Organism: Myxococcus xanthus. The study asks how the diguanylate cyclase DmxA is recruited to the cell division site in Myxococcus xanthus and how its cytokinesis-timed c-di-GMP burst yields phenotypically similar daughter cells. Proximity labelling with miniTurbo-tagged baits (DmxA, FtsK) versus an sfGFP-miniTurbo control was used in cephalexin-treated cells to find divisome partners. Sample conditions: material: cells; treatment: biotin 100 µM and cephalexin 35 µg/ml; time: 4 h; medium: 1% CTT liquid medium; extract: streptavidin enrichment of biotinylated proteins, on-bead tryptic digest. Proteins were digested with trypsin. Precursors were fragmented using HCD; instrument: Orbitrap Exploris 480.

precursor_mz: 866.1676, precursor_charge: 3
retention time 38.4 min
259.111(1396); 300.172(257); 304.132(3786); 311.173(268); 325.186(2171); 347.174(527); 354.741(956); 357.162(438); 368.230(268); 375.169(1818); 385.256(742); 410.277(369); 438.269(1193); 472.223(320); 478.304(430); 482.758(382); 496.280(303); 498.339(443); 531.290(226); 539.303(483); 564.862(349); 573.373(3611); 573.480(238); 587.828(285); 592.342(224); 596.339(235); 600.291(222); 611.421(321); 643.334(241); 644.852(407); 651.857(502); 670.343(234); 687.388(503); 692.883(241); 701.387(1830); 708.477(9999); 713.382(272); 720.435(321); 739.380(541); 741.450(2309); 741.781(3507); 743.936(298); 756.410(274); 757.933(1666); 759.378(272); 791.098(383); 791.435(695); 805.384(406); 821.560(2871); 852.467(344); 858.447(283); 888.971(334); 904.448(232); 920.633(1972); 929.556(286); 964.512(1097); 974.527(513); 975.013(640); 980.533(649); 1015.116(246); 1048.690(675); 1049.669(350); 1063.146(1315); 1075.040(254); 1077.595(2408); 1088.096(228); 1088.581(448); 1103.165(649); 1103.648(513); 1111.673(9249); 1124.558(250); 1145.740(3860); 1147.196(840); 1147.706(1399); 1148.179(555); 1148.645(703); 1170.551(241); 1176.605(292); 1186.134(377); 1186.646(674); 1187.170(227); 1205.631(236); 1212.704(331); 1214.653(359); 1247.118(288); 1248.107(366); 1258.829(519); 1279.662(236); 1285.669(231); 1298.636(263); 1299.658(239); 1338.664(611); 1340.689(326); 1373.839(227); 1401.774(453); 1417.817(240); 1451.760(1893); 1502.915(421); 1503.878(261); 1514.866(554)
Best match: TAMAPPGLINKEDIPQVLPILPLR
Posterior probability: 0.99
Next best: none
Mods: none
Precursor error: -0.5 ppm
Share of listed intensity explained: 62%
Backbone bonds with an ion: 17 of 23
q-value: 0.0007
Residues whose order the peaks leave open: T1-A2, P6-L8, N10-K11, P22-R24
Annotation:
m/z 385.256: y3
m/z 498.339: y4
m/z 611.421: y5
m/z 708.477: y6
m/z 354.741: y6 2+
m/z 821.560: y7
m/z 920.633: y8
m/z 1048.690: y9
m/z 1145.740: y10
m/z 573.373: y10 2+
m/z 1258.829: y11
m/z 1373.839: y12
m/z 1502.915: y13
m/z 929.556: y16 2+
m/z 1063.146: y19 2+
m/z 1111.673: y20 2+
m/z 1147.196: y21 2+
m/z 1212.704: y22 2+
m/z 304.132: b3
m/z 375.169: b4
m/z 472.223: b5
m/z 739.380: b8
m/z 852.467: b9
m/z 1338.664: b13
m/z 1451.760: b14
m/z 368.230: y3-NH3
m/z 564.862: y10-NH3 2+
m/z 1103.165: y20-NH3 2+
m/z 357.162: b4-H2O
m/z 1205.631: b12-H2O
m/z 347.174: a4
m/z 325.186: int PQV
m/z 438.269: int IPQV
m/z 478.304: int PPGLI
m/z 592.342: int PPGLIN
m/z 1147.706: y21 2+ M+1